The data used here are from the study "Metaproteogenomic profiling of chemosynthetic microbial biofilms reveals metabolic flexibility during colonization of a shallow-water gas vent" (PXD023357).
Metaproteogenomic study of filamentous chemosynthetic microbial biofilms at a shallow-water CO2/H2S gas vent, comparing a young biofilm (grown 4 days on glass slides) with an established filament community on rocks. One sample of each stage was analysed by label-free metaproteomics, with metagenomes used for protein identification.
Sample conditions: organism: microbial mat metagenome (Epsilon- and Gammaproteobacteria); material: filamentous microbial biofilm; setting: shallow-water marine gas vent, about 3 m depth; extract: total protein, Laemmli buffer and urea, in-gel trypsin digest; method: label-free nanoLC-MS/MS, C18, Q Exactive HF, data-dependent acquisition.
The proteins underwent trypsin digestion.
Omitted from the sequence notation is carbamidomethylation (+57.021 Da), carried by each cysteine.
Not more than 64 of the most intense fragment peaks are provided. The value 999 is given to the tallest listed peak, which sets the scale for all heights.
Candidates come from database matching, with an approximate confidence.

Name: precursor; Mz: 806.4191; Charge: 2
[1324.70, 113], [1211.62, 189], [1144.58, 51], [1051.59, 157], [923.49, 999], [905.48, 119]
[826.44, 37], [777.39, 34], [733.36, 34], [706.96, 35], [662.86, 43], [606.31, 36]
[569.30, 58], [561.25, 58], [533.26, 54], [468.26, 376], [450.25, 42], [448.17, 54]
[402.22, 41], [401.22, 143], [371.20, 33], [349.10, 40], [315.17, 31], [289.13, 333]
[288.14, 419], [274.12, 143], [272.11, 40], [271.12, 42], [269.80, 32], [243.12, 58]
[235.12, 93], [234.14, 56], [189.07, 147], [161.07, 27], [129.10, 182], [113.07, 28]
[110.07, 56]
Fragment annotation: 110.07 immonium H; 129.10 y_1-H2O; 161.07 a_2; 189.07 b_2; 234.14 y_2; 235.12 int. PH; 274.12 int. LC; 288.14 b_3; 289.13 int. CK; 371.20 y_3; 401.22 b_4; 402.22 int. LCK; 450.25 y_4-H2O; 468.26 y_4; 533.26 a_5; 561.25 b_5; 569.30 y_5; 606.31 y_11²⁺; 662.86 y_12²⁺; 733.36 b_14²⁺; 826.44 y_8; 905.48 y_9-H2O; 923.49 y_9; 1051.59 y_10; 1144.58 b_11; 1211.62 y_11; 1324.70 y_12
Peptide candidates:
1. GMVLCKPGSITPHSK: almost certain
PTMs: only the fixed ones
Theoretical neutral mass: 1610.8273 Da
Cleavages seen: 11 of 14
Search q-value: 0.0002
Observed mass: 1610.824 Da